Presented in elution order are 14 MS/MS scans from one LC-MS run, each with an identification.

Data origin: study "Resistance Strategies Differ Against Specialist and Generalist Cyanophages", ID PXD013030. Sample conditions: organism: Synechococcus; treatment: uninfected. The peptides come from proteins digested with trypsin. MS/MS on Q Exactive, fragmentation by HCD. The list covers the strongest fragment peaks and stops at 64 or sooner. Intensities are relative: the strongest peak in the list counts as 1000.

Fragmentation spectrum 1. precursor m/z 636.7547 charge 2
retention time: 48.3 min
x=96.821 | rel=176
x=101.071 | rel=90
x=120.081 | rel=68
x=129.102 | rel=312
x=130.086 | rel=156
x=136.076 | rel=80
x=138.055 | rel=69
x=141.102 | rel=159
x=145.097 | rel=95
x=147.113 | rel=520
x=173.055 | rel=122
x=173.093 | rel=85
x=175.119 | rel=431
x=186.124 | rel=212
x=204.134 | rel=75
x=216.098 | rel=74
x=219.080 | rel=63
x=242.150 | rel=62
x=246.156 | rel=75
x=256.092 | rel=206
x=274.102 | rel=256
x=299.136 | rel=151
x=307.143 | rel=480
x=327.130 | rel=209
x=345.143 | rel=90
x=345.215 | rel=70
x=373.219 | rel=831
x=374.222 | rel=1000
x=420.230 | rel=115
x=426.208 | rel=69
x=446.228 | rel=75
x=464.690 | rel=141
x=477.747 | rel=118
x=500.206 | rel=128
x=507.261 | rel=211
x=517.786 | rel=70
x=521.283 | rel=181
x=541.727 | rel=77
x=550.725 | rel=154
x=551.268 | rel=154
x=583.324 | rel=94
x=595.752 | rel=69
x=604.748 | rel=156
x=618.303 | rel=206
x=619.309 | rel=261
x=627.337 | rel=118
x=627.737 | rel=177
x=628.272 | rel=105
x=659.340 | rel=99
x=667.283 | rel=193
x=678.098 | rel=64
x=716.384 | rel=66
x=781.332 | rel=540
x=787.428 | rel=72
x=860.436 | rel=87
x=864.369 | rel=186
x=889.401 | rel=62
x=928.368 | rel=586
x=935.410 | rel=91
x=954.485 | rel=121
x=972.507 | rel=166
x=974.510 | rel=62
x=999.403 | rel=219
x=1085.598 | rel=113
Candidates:
#1 GDTAM(+15.99)NC(+57.02)SLC(+57.02)K: firm, 99%
Marked peaks: y1-18 at 129.10, y1-17 at 130.09, y1 at 147.11, b2 at 173.06, b3-18 at 256.09, b3 at 274.10, y2 at 307.14, b4-18 at 327.13, b4 at 345.14, y3 at 420.23, y7^2 at 464.69, y8^2 at 500.21, y4 at 507.26, y9-18^2 at 541.73, y9^2 at 550.73, y5 at 667.28, y6 at 781.33, y7-64 at 864.37, y7 at 928.37, y8-64 at 935.41, y8 at 999.40

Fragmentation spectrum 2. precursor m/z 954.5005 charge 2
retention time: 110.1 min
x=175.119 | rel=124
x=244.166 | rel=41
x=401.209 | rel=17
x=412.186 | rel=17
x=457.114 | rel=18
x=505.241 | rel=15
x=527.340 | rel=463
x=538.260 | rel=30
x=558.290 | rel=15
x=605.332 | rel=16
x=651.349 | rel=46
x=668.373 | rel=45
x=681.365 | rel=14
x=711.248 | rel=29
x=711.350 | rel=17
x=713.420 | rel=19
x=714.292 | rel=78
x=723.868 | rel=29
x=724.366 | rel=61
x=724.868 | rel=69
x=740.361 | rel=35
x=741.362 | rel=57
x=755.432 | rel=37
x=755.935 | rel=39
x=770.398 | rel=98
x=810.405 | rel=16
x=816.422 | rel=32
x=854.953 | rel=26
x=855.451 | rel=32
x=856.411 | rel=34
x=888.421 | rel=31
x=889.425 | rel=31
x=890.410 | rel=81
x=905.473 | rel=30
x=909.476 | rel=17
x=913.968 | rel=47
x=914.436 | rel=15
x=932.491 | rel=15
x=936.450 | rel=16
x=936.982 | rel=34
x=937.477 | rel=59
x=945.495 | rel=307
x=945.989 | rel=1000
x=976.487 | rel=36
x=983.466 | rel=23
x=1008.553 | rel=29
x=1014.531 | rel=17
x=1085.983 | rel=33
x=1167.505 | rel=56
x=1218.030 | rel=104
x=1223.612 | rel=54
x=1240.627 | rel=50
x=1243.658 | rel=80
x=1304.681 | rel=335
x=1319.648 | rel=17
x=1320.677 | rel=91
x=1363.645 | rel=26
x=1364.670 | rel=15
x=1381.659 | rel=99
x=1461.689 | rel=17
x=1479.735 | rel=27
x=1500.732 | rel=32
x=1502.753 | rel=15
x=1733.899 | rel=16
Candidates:
#1 QAGVAQLPEATEADPVRR: good, 90%
Marked peaks: y1 at 175.12, y4 at 527.34, b6-17 at 538.26, b7-17 at 651.35, b7 at 668.37, y16^2 at 854.95, y16^2 iso1 at 855.45, parent-18^2 at 945.50, parent-17^2 at 945.99, y9 at 1014.53, y11-17 at 1223.61, y11 at 1240.63, b14-18 at 1363.65, b14 at 1381.66, b15-17 at 1461.69

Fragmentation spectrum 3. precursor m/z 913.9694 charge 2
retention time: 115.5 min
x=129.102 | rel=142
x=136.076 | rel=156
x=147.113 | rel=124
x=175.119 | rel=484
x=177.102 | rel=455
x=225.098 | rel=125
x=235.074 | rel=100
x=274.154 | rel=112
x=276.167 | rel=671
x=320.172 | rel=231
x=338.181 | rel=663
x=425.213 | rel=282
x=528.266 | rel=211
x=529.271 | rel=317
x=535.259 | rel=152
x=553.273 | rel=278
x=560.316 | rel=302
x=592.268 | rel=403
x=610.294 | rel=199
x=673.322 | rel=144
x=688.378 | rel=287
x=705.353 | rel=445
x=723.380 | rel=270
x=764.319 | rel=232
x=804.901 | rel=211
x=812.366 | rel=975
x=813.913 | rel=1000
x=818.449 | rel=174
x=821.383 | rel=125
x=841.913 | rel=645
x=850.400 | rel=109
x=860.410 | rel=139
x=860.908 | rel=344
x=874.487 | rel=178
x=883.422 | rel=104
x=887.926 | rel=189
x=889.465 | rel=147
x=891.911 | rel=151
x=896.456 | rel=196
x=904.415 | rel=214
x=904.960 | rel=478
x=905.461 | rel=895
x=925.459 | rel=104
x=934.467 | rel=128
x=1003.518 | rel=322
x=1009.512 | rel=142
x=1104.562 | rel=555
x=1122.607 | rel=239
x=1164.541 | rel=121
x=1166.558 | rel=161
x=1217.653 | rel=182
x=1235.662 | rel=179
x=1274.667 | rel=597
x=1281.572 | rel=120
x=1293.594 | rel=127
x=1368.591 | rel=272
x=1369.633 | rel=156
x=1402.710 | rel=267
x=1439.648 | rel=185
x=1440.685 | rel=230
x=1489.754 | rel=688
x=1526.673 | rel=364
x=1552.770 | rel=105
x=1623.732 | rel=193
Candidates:
#1 SLHSQGITNAIISNDTR: firm, 99%
Marked peaks: y1 at 175.12, internal HS at 225.10, y2 at 276.17, b3-18 at 320.17, b3 at 338.18, b4 at 425.21, b5-18 at 535.26, b5 at 553.27, y5 at 592.27, b6 at 610.29, y6 at 705.35, b7 at 723.38, y15-18^2 at 804.90, y15^2 at 813.91, y8 at 889.47, parent-18^2 at 904.96, parent-17^2 at 905.46, y9 at 1003.52, b10 at 1009.51, y10 at 1104.56, y11 at 1217.65, b12 at 1235.66, y12 at 1274.67, y13 at 1402.71, y14 at 1489.75

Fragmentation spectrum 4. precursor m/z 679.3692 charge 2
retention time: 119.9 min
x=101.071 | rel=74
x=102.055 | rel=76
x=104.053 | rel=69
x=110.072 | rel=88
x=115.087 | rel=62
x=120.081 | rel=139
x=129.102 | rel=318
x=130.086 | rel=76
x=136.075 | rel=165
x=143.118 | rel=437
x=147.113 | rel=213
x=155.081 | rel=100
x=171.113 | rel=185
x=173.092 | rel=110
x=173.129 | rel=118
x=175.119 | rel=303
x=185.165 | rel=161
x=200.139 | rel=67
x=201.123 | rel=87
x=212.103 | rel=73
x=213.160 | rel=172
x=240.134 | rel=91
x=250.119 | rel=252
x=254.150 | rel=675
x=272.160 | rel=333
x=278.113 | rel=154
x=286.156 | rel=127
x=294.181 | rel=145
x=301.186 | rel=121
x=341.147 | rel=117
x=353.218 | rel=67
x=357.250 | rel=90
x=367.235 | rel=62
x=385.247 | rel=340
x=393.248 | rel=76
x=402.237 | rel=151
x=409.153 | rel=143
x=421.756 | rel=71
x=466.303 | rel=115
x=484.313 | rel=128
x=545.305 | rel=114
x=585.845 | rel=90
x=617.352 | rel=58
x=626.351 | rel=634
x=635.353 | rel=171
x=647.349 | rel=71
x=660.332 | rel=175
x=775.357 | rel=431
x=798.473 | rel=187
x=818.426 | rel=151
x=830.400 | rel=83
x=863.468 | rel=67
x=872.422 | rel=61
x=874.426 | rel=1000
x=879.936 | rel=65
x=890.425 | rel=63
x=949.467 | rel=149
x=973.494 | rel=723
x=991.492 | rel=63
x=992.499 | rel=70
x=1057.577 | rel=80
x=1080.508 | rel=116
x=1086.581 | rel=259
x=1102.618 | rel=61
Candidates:
#1 ATVLVVDDEAAVR: firm, 99%
Marked peaks: E immonium at 102.06, internal AV-28 at 143.12, b2-18 at 155.08, internal AV at 171.11, b2 at 173.09, internal TV-28 at 173.13, y1 at 175.12, internal VL-28 at 185.17, internal TV at 201.12, internal VL at 213.16, b3-18 at 254.15, b3 at 272.16, a4 at 357.25, b4-18 at 367.24, b4 at 385.25, b5-18 at 466.30, b5 at 484.31, y5 at 545.31, y6 at 660.33, y7 at 775.36, y8 at 874.43, y9 at 973.49, y10 at 1086.58

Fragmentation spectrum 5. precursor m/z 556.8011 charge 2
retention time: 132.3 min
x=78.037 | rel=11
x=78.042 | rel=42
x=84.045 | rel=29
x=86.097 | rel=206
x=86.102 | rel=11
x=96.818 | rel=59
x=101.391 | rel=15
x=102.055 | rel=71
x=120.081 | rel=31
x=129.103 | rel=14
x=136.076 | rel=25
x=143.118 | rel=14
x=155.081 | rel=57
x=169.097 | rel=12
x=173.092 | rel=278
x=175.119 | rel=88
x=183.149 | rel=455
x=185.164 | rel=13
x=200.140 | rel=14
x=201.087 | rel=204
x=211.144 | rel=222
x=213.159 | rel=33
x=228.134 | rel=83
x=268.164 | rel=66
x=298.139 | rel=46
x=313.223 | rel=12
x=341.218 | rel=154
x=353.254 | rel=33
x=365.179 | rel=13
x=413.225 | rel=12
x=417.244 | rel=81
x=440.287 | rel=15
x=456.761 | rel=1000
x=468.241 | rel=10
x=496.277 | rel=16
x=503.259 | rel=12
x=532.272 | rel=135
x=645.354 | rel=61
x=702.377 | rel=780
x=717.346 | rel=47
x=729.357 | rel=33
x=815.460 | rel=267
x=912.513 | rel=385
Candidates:
#1 AEPLGIDLER: firm, 99%
Marked peaks: E-18 immonium at 84.05, L/I immonium at 86.10, E immonium at 102.06, a2 at 173.09, y1 at 175.12, internal PL-28 at 183.15, b2 at 201.09, internal PL at 211.14, internal PLG at 268.16, b3 at 298.14, y3 at 417.24, y8^2 at 456.76, b5 at 468.24, internal PLGID at 496.28, y4 at 532.27, y5 at 645.35, y6 at 702.38, y7 at 815.46, y8 at 912.51

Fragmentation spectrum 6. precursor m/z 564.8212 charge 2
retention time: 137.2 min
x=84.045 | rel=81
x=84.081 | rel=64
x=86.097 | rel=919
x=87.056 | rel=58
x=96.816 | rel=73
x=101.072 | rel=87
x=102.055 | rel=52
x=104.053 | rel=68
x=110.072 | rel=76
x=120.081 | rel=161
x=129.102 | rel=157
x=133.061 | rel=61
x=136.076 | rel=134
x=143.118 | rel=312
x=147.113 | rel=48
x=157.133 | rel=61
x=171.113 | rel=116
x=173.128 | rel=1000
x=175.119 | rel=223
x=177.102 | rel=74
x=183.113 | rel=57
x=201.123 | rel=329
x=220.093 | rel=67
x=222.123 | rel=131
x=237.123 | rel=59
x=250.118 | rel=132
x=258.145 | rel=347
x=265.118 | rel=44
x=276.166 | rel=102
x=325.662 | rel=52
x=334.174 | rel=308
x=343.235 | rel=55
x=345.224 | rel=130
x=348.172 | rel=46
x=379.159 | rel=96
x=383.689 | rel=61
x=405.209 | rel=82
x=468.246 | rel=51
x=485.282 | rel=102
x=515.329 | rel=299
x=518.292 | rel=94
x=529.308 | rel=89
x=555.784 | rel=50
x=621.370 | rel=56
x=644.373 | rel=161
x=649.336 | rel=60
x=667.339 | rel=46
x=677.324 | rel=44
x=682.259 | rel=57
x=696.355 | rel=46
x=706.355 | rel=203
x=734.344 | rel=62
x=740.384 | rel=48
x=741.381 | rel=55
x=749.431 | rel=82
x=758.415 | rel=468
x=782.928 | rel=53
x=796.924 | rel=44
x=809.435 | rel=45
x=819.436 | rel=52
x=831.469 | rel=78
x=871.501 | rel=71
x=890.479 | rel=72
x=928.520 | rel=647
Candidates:
#1 SLGLNEGLGLR: firm, 99%
Marked peaks: E-18 immonium at 84.05, L/I immonium at 86.10, N immonium at 87.06, E immonium at 102.06, internal LG-28 at 143.12, internal LG at 171.11, a2 at 173.13, y1 at 175.12, b2-18 at 183.11, b2 at 201.12, b3 at 258.15, y3 at 345.22, b5-17 at 468.25, y5 at 515.33, y6 at 644.37, y7 at 758.42, y8 at 871.50, y9 at 928.52

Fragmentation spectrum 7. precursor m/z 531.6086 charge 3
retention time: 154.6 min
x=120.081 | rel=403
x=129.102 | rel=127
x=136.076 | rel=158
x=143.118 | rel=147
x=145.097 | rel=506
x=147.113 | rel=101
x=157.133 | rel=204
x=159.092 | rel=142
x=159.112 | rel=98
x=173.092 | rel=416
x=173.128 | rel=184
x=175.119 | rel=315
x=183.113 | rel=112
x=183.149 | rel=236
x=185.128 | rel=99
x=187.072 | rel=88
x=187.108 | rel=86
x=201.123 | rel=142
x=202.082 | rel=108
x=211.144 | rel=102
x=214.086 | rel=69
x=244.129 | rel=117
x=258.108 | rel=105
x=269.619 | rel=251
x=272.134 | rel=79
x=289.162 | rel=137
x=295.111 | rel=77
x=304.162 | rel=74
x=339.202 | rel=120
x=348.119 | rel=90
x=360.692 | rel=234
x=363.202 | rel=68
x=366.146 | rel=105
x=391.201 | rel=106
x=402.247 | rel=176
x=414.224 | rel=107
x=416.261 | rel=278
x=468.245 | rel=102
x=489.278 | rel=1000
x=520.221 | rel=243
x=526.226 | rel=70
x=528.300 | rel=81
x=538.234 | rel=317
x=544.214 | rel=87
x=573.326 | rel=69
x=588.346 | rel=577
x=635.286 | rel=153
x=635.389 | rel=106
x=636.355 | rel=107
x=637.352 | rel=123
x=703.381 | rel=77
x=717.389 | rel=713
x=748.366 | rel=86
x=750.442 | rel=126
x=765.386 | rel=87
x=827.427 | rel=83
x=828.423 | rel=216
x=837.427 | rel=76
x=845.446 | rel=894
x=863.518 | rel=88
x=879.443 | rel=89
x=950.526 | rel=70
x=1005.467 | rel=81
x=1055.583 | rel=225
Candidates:
#1 TAAFM(+15.99)PLQEVSINR: firm, 99%
Marked peaks: F immonium at 120.08, a2 at 145.10, internal VS-28 at 159.11, b2 at 173.09, internal SI-28 at 173.13, y1 at 175.12, internal SI-18 at 183.11, internal PL-28 at 183.15, internal VS at 187.11, internal SI at 201.12, internal PL at 211.14, b3 at 244.13, internal QE at 258.11, y2-17 at 272.13, y2 at 289.16, internal FM(+15.99) at 295.11, internal PLQ at 339.20, a4 at 363.20, internal AFM(+15.99) at 366.15, b4 at 391.20, y3 at 402.25, y7-18^2 at 414.22, internal PLQE at 468.25, y4 at 489.28, b5-18 at 520.22, y9^2 at 528.30, b5 at 538.23, y5 at 588.35, b6 at 635.29, y6 at 717.39, b7 at 748.37, y7-17 at 828.42, y7 at 845.45, b9 at 1005.47, y9 at 1055.58

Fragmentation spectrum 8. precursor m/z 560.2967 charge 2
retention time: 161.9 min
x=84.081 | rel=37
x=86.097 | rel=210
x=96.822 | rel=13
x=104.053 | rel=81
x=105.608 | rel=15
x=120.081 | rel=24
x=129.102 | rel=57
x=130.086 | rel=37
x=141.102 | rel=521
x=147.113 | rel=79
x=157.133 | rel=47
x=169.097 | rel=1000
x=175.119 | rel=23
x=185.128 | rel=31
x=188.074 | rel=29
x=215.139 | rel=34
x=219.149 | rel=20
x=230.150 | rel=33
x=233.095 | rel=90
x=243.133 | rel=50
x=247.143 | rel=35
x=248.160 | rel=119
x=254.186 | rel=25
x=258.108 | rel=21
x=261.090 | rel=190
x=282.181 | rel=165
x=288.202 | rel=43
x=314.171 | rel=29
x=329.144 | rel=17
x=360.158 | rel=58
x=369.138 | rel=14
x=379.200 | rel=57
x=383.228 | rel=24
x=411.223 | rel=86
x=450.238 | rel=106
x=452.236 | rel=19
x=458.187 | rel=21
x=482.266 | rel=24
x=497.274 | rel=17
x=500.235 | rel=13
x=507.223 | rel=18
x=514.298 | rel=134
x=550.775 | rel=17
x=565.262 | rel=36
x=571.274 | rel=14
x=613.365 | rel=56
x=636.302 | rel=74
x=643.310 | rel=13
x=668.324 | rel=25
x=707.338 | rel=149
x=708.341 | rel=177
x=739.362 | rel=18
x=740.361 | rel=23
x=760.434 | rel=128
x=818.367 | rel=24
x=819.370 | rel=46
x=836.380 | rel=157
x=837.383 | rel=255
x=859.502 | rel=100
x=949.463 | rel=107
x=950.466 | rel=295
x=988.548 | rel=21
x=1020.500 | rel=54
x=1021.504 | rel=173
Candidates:
#1 MEVFVPELR: firm, 99%
Marked peaks: L/I immonium at 86.10, M immonium at 104.05, F immonium at 120.08, y1 at 175.12, a2 at 233.10, b2 at 261.09, y2 at 288.20, b3 at 360.16, y4-17 at 497.27, b4 at 507.22, y4 at 514.30, y5 at 613.37, y6 at 760.43, y7 at 859.50, y8 at 988.55

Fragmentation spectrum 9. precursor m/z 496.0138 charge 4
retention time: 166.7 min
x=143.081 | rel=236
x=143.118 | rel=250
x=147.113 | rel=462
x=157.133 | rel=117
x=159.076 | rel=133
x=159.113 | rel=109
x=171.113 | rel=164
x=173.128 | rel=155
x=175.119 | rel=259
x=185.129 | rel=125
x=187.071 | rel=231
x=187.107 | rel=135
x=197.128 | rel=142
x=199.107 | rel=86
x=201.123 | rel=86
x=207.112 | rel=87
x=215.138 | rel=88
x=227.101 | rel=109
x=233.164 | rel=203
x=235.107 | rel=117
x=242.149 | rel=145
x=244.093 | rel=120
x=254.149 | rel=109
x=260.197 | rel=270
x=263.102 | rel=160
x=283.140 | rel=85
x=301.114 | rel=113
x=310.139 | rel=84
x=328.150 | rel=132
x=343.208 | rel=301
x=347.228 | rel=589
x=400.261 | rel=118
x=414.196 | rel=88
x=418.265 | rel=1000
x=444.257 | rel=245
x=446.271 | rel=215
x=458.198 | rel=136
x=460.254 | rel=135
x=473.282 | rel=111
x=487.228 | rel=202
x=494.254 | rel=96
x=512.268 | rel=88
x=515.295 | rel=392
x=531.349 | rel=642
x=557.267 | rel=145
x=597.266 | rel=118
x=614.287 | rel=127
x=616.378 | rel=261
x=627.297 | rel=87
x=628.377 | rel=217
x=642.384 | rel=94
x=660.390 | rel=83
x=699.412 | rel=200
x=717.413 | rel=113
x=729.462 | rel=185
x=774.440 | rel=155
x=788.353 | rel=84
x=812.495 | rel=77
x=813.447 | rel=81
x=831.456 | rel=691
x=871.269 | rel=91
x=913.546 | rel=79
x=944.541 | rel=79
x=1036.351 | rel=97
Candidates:
#1 TNQNVGLDPETLALATPAR: firm, 99%
Marked peaks: y1 at 175.12, y3 at 343.21, y4 at 444.26, b4 at 458.20, y5 at 515.30, b5 at 557.27, b6-17 at 597.27, b6 at 614.29, y6 at 628.38, y7 at 699.41, y8 at 812.50, y9 at 913.55

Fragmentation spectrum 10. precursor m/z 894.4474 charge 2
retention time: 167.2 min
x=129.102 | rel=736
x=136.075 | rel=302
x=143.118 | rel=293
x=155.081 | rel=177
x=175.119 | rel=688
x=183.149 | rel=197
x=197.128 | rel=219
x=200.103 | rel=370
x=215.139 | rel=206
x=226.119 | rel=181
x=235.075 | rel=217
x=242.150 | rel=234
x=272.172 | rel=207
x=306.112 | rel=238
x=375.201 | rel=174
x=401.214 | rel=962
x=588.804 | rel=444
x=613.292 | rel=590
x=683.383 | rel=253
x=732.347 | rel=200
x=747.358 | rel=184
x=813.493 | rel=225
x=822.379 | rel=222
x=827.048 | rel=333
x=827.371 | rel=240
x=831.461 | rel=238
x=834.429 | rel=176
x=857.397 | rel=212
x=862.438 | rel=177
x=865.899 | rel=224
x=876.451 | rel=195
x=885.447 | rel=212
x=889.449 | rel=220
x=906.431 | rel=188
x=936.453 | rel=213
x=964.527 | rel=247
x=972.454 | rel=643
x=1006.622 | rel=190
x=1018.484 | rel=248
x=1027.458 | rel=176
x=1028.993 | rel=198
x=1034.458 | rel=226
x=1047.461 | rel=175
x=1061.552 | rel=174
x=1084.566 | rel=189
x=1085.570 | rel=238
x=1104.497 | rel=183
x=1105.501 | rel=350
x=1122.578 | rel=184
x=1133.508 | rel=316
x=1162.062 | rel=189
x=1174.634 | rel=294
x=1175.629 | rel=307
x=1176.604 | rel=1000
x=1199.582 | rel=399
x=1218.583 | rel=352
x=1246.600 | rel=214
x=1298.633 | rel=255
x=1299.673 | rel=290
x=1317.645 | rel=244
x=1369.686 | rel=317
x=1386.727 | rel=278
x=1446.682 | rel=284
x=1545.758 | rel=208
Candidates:
#1 M(+15.99)SALAVDTEAMGLIHGR: good, 90%
Marked peaks: y1 at 175.12, b2 at 235.08, b3 at 306.11, parent-64^2 at 862.44, y10 at 1084.57, y10 iso1 at 1085.57, y11 at 1199.58, y13 at 1369.69

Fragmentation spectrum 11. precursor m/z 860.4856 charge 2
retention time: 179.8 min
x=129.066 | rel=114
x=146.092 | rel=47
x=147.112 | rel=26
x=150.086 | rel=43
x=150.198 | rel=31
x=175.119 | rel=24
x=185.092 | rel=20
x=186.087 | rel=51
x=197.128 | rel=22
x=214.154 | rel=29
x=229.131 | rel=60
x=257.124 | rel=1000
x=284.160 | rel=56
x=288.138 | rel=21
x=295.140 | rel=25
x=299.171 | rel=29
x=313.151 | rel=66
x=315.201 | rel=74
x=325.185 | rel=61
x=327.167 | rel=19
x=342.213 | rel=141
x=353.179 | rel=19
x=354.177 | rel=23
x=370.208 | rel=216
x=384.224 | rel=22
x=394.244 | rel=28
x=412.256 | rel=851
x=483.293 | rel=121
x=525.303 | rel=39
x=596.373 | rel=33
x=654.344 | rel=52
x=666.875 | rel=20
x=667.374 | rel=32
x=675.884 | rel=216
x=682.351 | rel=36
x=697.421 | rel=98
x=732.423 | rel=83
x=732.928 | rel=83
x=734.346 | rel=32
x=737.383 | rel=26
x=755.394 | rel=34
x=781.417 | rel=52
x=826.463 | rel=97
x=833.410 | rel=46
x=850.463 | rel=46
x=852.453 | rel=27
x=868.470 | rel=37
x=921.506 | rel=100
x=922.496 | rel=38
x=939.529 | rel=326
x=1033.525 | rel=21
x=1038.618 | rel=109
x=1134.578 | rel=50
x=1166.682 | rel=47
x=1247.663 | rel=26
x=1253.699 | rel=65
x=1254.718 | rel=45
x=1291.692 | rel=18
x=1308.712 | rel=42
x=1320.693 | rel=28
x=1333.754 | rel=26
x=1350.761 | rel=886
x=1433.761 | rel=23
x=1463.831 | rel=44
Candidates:
#1 AGQLPSQVLETLAPPAK: firm, 99%
Marked peaks: b2 at 129.07, y1 at 147.11, internal PS at 185.09, internal GQ at 186.09, a3 at 229.13, b3 at 257.12, internal PSQ-18 at 295.14, internal GQL at 299.17, internal PSQ at 313.15, y3 at 315.20, a4 at 342.21, b4-17 at 353.18, b4 at 370.21, y4-18 at 394.24, y4 at 412.26, y5 at 483.29, internal PSQVL at 525.30, y6 at 596.37, internal PSQVLE at 654.34, y13-18^2 at 666.88, y13-17^2 at 667.37, y13^2 at 675.88, b7 at 682.35, y7 at 697.42, y14^2 at 732.42, y14^2 iso1 at 732.93, b8 at 781.42, y8 at 826.46, y10 at 1038.62, y11 at 1166.68, y12 at 1253.70, b13-17 at 1291.69, b13 at 1308.71, y13-17 at 1333.75, y13 at 1350.76, y14 at 1463.83

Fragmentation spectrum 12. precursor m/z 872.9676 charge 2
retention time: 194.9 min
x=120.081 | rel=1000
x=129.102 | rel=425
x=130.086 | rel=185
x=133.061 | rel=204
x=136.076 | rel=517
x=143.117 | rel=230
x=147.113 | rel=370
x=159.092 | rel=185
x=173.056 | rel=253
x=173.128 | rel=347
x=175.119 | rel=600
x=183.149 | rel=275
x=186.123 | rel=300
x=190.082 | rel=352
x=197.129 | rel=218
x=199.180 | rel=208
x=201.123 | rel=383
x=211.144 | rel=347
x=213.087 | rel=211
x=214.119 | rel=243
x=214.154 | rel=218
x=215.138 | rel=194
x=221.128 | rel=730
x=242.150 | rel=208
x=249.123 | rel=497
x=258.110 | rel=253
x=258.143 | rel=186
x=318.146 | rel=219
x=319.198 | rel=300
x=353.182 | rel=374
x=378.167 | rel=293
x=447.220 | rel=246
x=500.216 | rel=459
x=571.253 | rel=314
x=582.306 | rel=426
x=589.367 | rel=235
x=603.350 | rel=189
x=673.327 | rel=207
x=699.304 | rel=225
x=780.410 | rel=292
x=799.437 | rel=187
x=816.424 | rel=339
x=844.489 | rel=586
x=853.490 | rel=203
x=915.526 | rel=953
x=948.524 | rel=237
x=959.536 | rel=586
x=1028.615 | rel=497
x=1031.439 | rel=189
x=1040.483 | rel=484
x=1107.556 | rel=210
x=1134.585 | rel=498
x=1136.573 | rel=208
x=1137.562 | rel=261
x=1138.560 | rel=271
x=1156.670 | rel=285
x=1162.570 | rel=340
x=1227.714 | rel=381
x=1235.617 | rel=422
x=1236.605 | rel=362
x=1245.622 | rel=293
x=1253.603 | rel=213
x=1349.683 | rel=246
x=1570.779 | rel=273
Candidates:
#1 EQLM(+15.99)AQIAGAINAVATK: firm, 99%
Marked peaks: y1-18 at 129.10, y1-17 at 130.09, y1 at 147.11, internal IAG at 242.15, b2 at 258.11, y3 at 319.20, b3-18 at 353.18, b4-18 at 500.22, b5-18 at 571.25, y6 at 603.35, b6-18 at 699.30, y16-18^2 at 799.44, y9 at 844.49, y10 at 915.53, y11 at 1028.62, y12 at 1156.67, y13 at 1227.71

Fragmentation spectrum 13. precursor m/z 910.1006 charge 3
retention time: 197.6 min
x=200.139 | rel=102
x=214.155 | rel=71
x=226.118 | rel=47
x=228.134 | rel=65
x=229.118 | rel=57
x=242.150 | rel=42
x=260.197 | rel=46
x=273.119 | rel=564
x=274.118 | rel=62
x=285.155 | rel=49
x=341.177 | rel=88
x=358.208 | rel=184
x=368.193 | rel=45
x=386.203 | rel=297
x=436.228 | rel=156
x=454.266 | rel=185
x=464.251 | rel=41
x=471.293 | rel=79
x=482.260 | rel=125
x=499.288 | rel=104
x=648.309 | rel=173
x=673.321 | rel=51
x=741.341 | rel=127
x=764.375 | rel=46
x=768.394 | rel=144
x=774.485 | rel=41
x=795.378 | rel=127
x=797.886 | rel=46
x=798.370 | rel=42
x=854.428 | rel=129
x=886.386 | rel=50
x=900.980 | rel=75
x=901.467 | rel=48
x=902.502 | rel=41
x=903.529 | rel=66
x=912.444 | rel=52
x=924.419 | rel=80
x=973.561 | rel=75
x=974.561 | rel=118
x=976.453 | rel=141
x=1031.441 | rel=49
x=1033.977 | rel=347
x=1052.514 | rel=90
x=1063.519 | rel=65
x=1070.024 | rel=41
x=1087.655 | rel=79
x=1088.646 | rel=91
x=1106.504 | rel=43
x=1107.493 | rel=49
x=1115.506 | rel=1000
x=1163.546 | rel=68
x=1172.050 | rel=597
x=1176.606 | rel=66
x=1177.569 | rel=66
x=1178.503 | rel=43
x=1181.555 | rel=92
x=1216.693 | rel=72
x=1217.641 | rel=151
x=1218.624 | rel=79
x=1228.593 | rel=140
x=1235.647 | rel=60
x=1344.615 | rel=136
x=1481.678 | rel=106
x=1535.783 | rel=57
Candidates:
#1 TGNLLYDEDLLHYEKEFPDNFR: firm, 99%
Marked peaks: internal NL-28 at 200.14, internal NL at 228.13, internal DL at 229.12, b3 at 273.12, internal GNL at 285.16, a4 at 358.21, b4-18 at 368.19, b4 at 386.20, y3 at 436.23, a5 at 471.29, b5-17 at 482.26, b5 at 499.29, y5 at 648.31, y11^2 at 741.34, y6 at 795.38, y12^2 at 797.89, y13^2 at 854.43, y7 at 924.42, y15^2 at 976.45, y16^2 at 1033.98, y8 at 1052.51, y17-18^2 at 1106.50, y17^2 at 1115.51, y9-18 at 1163.55, y18^2 at 1172.05, y9 at 1181.56, y19^2 at 1228.59, y10 at 1344.62, y11 at 1481.68

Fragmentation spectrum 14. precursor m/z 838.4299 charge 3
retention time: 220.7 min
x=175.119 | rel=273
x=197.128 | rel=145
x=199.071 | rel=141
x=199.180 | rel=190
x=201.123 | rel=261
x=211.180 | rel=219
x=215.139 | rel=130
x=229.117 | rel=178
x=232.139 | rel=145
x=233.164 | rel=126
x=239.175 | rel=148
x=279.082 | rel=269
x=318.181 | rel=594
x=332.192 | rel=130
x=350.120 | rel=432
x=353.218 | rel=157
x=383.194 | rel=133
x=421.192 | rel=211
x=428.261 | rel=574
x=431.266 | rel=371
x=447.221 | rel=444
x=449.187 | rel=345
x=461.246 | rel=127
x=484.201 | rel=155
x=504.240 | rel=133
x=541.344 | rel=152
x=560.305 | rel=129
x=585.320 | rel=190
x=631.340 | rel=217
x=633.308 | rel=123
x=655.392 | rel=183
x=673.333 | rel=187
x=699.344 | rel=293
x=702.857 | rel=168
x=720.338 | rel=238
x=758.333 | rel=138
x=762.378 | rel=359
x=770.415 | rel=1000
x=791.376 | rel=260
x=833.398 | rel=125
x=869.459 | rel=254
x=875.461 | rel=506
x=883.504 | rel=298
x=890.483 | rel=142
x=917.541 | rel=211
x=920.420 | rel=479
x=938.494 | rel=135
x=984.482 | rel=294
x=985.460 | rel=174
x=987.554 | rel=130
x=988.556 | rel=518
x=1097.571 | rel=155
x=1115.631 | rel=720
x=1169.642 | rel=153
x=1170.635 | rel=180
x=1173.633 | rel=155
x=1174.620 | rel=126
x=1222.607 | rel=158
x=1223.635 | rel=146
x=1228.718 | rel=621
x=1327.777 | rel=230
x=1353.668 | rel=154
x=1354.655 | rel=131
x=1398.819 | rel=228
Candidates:
#1 LGPGQM(+15.99)VAVDLENGQLLDNWTVK: good, 90%
Marked peaks: b7 at 699.34, y6 at 762.38, b9 at 869.46, y7 at 875.46, b10 at 984.48, y8 at 988.56, b11 at 1097.57, y10 at 1173.63